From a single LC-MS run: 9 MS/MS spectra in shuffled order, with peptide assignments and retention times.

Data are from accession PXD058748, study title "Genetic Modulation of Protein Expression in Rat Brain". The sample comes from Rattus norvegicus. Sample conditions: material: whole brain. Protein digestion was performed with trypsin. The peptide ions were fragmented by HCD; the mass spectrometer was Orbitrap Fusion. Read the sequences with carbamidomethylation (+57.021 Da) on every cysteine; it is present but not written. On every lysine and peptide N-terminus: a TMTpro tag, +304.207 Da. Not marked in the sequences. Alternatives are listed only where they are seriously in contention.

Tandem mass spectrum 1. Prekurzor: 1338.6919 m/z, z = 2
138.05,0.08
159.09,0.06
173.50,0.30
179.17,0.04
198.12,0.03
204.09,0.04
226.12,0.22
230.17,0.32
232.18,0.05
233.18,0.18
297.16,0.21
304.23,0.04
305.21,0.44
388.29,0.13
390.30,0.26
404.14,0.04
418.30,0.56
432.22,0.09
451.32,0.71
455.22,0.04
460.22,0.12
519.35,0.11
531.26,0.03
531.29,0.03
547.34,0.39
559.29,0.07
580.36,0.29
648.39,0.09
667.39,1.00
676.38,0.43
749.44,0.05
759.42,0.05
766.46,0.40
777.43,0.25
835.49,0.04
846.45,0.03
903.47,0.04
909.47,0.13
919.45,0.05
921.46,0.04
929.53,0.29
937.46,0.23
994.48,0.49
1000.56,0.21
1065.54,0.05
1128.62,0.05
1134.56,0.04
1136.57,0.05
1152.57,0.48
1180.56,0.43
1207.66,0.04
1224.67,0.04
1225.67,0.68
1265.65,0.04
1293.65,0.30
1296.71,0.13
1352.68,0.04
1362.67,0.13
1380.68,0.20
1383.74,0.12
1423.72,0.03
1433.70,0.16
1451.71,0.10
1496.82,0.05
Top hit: LEETCGWLSAPQAYVSEK 99%
Labelled peaks:
| m/z | ion |
|---|---|
| 667.39 | y3 |
| 451.32 | y1 |
| 1225.67 | y8 |
| 418.30 | b1 |
| 994.48 | b6 |
| 1152.57 | a7 |
| 305.21 | whole tag |
| 676.38 | b3 |
| 1180.56 | b7 |
| 766.46 | y4 |
| 547.34 | b2 |
| 1293.65 | b8 |
| 929.53 | y5 |
| 580.36 | y2 |
| 390.30 | a1 |
| 777.43 | b4 |
| 937.46 | b5 |
| 226.12 | internal PQ |
| 1000.56 | y6 |
| 297.16 | internal APQ |
| 1380.68 | b9 |
| 1433.70 | b10-H2O |
| 1296.71 | y9 |
| 1362.67 | b9-H2O |
| 909.47 | a5 |
| 460.22 | internal PQAY |
| 1383.74 | y10 |
| 519.35 | a2 |
| 1451.71 | b10 |
| 648.39 | a3 |
| 559.29 | internal PQAYV |
| 159.09 | Imm-W |
| 749.44 | y4-NH3 |
| 759.42 | b4-H2O |
| 1496.82 | y11 |
| 919.45 | b5-H2O |
| 1065.54 | y16^2 |
| 1128.62 | y7 |
| 404.14 | internal CGW |
| 1265.65 | a8 |
| 1352.68 | a9 |
| 1207.66 | y8-H2O |
| 198.12 | internal PQ-CO |
| 1423.72 | a10 |
RT (min): 90.4

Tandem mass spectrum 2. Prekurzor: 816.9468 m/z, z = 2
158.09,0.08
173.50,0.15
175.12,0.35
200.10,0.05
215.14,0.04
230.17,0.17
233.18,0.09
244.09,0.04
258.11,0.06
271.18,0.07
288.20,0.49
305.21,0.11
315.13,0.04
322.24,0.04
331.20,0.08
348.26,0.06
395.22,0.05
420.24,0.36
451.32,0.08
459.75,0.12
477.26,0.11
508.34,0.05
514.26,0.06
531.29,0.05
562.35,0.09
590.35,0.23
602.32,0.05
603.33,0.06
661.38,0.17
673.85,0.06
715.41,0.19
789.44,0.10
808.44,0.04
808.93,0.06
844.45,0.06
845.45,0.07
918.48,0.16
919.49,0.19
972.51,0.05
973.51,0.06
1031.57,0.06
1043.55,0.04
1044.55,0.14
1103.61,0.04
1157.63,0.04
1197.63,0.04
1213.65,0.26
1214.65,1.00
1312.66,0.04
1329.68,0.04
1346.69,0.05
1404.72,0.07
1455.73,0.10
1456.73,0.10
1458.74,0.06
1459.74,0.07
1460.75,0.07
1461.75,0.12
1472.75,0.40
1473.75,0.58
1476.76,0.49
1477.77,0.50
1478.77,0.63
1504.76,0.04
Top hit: DGLAQELANEIR 99%
Labelled peaks:
| m/z | ion |
|---|---|
| 288.20 | y2 |
| 420.24 | b1 |
| 175.12 | y1 |
| 1213.65 | y11 |
| 590.35 | b3 |
| 715.41 | y6 |
| 661.38 | b4 |
| 918.48 | b6 |
| 305.21 | whole tag |
| 477.26 | b2 |
| 789.44 | b5 |
| 562.35 | a3 |
| 158.09 | y1-NH3 |
| 271.18 | y2-NH3 |
| 514.26 | y4-NH3 |
| 973.51 | y8 isotope |
| 808.93 | precursor-NH3^2 isotope |
| 844.45 | y7 |
| 1031.57 | b7 |
| 531.29 | y4 |
| 972.51 | y8 |
| 602.32 | y5 |
| 1043.55 | y9 |
| 315.13 | internal ANE |
| 808.44 | precursor-NH3^2 |
RT (min): 83.5

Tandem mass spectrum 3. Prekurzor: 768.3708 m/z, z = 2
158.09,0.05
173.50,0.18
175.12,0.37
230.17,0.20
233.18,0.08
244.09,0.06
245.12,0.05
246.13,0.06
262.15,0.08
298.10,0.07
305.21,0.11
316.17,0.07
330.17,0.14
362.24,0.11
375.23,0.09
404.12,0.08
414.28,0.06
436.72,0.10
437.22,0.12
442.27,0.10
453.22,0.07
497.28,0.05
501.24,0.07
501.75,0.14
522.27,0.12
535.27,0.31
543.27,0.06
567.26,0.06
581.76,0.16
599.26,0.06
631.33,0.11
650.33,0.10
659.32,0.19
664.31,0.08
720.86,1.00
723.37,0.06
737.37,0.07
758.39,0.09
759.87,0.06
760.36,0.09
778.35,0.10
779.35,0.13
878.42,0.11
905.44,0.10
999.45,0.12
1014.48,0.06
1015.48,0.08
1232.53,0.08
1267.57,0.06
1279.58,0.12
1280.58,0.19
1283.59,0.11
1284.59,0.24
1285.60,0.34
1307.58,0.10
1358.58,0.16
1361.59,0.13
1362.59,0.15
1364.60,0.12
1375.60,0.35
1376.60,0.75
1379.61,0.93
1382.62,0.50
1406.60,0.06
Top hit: GCHVNECLSR 99%
Labelled peaks:
| m/z | ion |
|---|---|
| 175.12 | y1 |
| 535.27 | y4 |
| 659.32 | b3 |
| 522.27 | b2 |
| 362.24 | b1 |
| 631.33 | a3 |
| 305.21 | whole tag |
| 778.35 | y6 |
| 436.72 | b5^2 |
| 375.23 | y3 |
| 758.39 | b4 |
| 262.15 | y2 |
| 404.12 | internal NEC |
| 664.31 | y5 |
| 501.24 | b6^2 |
| 1014.48 | y8 |
| 245.12 | y2-NH3 |
| 158.09 | y1-NH3 |
RT (min): 14.5

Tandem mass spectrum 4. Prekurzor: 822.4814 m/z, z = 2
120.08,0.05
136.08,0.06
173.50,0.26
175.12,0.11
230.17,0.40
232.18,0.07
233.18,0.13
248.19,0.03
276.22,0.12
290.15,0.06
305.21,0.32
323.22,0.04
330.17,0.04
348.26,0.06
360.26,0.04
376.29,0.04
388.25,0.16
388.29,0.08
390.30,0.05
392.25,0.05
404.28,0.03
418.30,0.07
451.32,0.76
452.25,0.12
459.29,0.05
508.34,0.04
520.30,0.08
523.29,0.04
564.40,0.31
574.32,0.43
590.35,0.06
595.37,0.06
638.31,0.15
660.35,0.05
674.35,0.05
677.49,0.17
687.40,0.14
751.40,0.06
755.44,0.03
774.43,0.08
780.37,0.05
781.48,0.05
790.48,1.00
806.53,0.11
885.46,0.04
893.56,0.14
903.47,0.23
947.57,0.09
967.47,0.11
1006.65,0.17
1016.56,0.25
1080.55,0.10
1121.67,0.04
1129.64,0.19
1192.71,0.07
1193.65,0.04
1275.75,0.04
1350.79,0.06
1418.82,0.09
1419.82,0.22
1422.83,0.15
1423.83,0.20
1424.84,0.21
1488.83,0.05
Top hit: M[Oxidation]ADLSELLK 99%
Labelled peaks:
| m/z | ion |
|---|---|
| 790.48 | precursor-CH4SO^2 |
| 451.32 | y1 |
| 574.32 | b3-CH4SO |
| 305.21 | whole tag |
| 564.40 | y2 |
| 1016.56 | b7-CH4SO |
| 903.47 | b6-CH4SO |
| 1129.64 | b8-CH4SO |
| 677.49 | y3 |
| 1006.65 | y6 |
| 638.31 | b3 |
| 687.40 | b4-CH4SO |
| 893.56 | y5 |
| 452.25 | b1 |
| 806.53 | y4 |
| 967.47 | b6 |
| 1080.55 | b7 |
| 774.43 | b5-CH4SO |
| 1192.71 | y8 |
| 751.40 | b4 |
| 459.29 | b2-CH4SO |
| 1193.65 | b8 |
| 1121.67 | y7 |
| 523.29 | b2 |
| 330.17 | internal LSE |
RT (min): 82.2

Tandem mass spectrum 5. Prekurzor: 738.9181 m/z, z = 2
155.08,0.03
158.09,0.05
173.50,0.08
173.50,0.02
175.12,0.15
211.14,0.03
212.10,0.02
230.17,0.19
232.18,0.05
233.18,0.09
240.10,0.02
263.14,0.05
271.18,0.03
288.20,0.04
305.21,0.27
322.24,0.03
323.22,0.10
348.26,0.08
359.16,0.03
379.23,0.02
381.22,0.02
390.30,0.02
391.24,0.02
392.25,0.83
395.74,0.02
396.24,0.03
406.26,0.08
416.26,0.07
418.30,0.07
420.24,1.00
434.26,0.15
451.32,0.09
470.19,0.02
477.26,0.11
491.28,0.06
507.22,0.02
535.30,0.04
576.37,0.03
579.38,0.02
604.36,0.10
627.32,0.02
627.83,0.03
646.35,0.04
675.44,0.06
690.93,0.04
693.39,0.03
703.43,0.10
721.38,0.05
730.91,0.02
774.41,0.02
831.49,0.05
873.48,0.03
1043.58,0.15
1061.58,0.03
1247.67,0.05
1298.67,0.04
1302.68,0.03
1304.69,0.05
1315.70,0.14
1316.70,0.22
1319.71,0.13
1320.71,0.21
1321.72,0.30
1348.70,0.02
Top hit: EGIVQTEQIR 99%
Labelled peaks:
| m/z | ion |
|---|---|
| 305.21 | whole tag |
| 175.12 | y1 |
| 434.26 | b1 |
| 1043.58 | y9 |
| 703.43 | b4 |
| 604.36 | b3 |
| 406.26 | a1 |
| 416.26 | y3 |
| 491.28 | b2 |
| 675.44 | a4 |
| 831.49 | b5 |
| 158.09 | y1-NH3 |
| 288.20 | y2 |
| 646.35 | y5 |
| 873.48 | y7 |
| 271.18 | y2-NH3 |
| 576.37 | a3 |
| 1061.58 | b7 |
| 774.41 | y6 |
RT (min): 34.0

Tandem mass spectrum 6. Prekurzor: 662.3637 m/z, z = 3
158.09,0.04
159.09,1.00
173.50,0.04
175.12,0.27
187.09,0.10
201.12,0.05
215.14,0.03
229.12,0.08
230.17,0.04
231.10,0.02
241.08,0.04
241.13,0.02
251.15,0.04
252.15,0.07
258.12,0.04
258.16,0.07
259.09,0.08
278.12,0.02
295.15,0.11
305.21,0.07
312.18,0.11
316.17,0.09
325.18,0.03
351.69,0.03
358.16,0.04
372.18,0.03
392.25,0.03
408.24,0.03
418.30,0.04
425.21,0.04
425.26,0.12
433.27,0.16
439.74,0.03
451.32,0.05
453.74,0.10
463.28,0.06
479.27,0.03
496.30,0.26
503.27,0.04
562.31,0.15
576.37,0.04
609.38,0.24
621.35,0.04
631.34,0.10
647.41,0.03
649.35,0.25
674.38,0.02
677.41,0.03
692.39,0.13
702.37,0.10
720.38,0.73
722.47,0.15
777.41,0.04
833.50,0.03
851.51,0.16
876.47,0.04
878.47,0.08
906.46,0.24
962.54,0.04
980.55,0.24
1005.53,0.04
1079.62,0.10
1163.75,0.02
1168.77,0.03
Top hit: QESAWVEELLALHR 99%
Labelled peaks:
| m/z | ion |
|---|---|
| 159.09 | Imm-W |
| 720.38 | b4 |
| 175.12 | y1 |
| 496.30 | y4 |
| 649.35 | b3 |
| 906.46 | b5 |
| 609.38 | y5 |
| 980.55 | y8 |
| 851.51 | y7 |
| 433.27 | b1 |
| 562.31 | b2 |
| 722.47 | y6 |
| 692.39 | a4 |
| 425.26 | y3 |
| 295.15 | y2-NH3 |
| 312.18 | y2 |
| 1079.62 | y9 |
| 631.34 | b3-H2O |
| 702.37 | b4-H2O |
| 259.09 | internal EE |
| 229.12 | internal VE |
| 878.47 | a5 |
| 305.21 | whole tag |
| 201.12 | internal VE-CO |
| 358.16 | internal VEE |
| 241.08 | internal EE-H2O |
| 1005.53 | b6 |
| 258.12 | internal AW |
| 962.54 | y8-H2O |
| 621.35 | a3 |
| 158.09 | y1-NH3 |
| 251.15 | internal LH |
| 372.18 | internal EEL |
| 479.27 | y4-NH3 |
| 408.24 | y3-NH3 |
| 833.50 | y7-H2O |
| 231.10 | internal EE-CO |
RT (min): 93.5

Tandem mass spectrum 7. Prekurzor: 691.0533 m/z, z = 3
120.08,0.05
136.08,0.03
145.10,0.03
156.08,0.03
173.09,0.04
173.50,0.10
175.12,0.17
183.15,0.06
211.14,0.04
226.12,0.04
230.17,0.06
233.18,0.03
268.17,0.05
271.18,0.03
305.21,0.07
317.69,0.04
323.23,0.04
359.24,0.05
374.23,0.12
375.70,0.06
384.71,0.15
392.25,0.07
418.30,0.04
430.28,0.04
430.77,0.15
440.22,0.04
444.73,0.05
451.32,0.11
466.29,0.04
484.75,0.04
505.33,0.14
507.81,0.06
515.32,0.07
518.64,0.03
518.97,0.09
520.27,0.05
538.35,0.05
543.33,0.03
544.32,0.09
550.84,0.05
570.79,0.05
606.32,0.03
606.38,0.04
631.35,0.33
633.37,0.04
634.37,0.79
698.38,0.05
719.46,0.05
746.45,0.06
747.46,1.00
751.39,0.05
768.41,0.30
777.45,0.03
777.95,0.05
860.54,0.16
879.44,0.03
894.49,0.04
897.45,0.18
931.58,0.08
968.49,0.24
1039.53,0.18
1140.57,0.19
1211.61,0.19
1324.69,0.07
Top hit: SLELIATAAEHSNAAIR 99%
Labelled peaks:
| m/z | ion |
|---|---|
| 747.46 | b4 |
| 634.37 | b3 |
| 631.35 | y6 |
| 768.41 | y7 |
| 968.49 | y9 |
| 1211.61 | y12 |
| 1140.57 | y11 |
| 1039.53 | y10 |
| 897.45 | y8 |
| 175.12 | y1 |
| 860.54 | b5 |
| 384.71 | y7^2 |
| 505.33 | b2 |
| 544.32 | y5 |
| 931.58 | b6 |
| 392.25 | b1 |
| 305.21 | whole tag |
| 1324.69 | y13 |
| 375.70 | y7-H2O^2 |
| 751.39 | y7-NH3 |
| 719.46 | a4 |
| 570.79 | y11^2 |
| 359.24 | y3 |
| 520.27 | y10^2 |
| 430.28 | y4 |
| 173.09 | internal AT |
| 484.75 | y9^2 |
| 606.38 | a3 |
| 440.22 | y8-H2O^2 |
| 145.10 | internal AT-CO |
| 879.44 | y8-H2O |
| 271.18 | y2-NH3 |
RT (min): 83.9

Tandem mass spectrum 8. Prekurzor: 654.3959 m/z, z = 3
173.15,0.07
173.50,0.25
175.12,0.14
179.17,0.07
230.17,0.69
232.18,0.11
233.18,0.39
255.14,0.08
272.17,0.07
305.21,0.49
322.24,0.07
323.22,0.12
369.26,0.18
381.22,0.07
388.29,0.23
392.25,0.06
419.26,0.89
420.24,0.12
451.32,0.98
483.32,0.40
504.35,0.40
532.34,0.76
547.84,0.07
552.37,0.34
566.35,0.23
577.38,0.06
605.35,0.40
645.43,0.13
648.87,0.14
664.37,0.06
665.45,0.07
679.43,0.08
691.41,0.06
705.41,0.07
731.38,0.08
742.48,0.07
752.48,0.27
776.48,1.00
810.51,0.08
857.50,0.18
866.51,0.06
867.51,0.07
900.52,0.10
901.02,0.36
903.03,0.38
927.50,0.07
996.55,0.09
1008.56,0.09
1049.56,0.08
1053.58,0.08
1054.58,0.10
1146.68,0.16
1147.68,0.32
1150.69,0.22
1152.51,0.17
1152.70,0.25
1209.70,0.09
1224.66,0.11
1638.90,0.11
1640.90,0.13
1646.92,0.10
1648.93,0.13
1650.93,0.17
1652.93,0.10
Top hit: KLDEDSLTK 99%
Labelled peaks:
| m/z | ion |
|---|---|
| 451.32 | y1 |
| 305.21 | whole tag |
| 483.32 | b3^2 |
| 605.35 | b5^2 |
| 552.37 | y2 |
| 752.48 | y4 |
| 369.26 | b1^2 |
| 648.87 | b6^2 |
| 1224.66 | y8 |
| 996.55 | y6 |
| 1209.70 | b5 |
| 705.41 | b7^2 |
| 547.84 | b4^2 |
| 867.51 | y5 |
| 665.45 | y3 |
RT (min): 44.6

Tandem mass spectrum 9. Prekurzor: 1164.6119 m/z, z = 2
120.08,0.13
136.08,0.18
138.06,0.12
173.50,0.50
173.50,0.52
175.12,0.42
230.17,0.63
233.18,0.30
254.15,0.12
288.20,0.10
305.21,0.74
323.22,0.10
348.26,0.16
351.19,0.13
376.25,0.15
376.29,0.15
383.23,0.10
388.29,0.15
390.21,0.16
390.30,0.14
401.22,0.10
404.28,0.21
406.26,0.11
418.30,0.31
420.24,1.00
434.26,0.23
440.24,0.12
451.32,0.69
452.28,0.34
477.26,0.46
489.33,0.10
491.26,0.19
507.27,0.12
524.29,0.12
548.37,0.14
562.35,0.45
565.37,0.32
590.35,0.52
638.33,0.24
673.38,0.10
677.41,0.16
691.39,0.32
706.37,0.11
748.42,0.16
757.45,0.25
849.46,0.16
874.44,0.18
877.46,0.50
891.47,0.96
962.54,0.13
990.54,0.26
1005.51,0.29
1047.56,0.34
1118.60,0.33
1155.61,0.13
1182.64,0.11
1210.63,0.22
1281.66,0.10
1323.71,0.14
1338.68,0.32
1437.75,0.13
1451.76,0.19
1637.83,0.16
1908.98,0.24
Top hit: DGLTGELGYLNPGVFTQSR 99%
Labelled peaks:
| m/z | ion |
|---|---|
| 420.24 | b1 |
| 891.47 | y8 |
| 305.21 | whole tag |
| 590.35 | b3 |
| 877.46 | b6 |
| 477.26 | b2 |
| 562.35 | a3 |
| 175.12 | y1 |
| 1047.56 | b8 |
| 1118.60 | y10 |
| 1338.68 | y12 |
| 691.39 | b4 |
| 1005.51 | y9 |
| 990.54 | b7 |
| 638.33 | y5 |
| 1908.98 | y18 |
| 1210.63 | b9 |
| 1451.76 | y13 |
| 491.26 | y4 |
| 874.44 | y8-NH3 |
| 136.08 | Imm-Y |
| 748.42 | b5 |
| 390.21 | y3 |
| 849.46 | a6 |
| 1637.83 | y15 |
| 1323.71 | b10 |
| 962.54 | a7 |
| 120.08 | Imm-F |
| 1437.75 | b11 |
| 1155.61 | precursor-H2O^2 |
| 254.15 | internal PGV |
| 1182.64 | a9 |
| 673.38 | b4-H2O |
| 401.22 | internal PGVF |
| 1281.66 | y11 |
RT (min): 92.8